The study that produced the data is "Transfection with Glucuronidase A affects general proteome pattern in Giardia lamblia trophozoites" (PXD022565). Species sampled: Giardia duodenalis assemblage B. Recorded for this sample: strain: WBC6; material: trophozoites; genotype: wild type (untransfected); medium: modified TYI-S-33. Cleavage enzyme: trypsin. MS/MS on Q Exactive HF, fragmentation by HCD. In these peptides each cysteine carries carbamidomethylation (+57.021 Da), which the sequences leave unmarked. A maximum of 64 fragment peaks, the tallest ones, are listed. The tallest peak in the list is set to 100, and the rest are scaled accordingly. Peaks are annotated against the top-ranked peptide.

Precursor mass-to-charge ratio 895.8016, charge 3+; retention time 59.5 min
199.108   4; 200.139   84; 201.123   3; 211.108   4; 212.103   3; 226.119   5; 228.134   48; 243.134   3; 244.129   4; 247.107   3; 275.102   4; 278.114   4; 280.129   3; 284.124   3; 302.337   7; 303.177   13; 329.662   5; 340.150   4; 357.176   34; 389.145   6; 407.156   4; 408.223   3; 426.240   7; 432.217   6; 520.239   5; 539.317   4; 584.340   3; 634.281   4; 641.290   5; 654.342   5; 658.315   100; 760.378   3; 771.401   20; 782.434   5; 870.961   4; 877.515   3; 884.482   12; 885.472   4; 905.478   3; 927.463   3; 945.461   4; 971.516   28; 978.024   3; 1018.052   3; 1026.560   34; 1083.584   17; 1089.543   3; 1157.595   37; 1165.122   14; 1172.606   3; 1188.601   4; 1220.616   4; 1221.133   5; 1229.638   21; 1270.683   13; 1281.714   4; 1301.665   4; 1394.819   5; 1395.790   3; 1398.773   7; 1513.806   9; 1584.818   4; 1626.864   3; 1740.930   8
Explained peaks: 199.108: internal PT | 200.139: a2 | 201.123: internal SL | 211.108: b2-NH3 | 212.103: internal NP | 228.134: b2 | 243.134: internal IE | 244.129: internal DK | 278.114: internal YN | 303.177: y2 | 329.662: y5 2+ | 340.150: b3-NH3 | 357.176: b3 | 389.145: internal EYN-H2O | 407.156: internal EYN | 432.217: y3 | 520.239: b4 | 539.317: internal PTINI | 634.281: b5 | 641.290: y5-NH3 | 654.342: internal PTINID | 658.315: y5 | 771.401: y6 | 870.961: y14 2+ | 884.482: y7 | 927.463: b8-H2O | 945.461: b8 | 971.516: y8 | 978.024: y16 2+ | 1018.052: y17-NH3 2+ | 1026.560: y17 2+ | 1083.584: y18 2+ | 1157.595: y9 | 1165.122: y19 2+ | 1172.606: b10 | 1220.616: y20-H2O 2+ | 1221.133: y20-NH3 2+ | 1229.638: y20 2+ | 1270.683: y10 | 1398.773: y11 | 1513.806: y12 | 1626.864: y13 | 1740.930: y14
Match: NIEYNPTINIDKIWSLIPEEQR
P(correct): 0.99
Chemical formula: C121H189N31O38
Mass error: +0.7 ppm
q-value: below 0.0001
Species: Giardia duodenalis
Order taken from the database: N1-I2, T7-I8, P18-E19, Q21-R22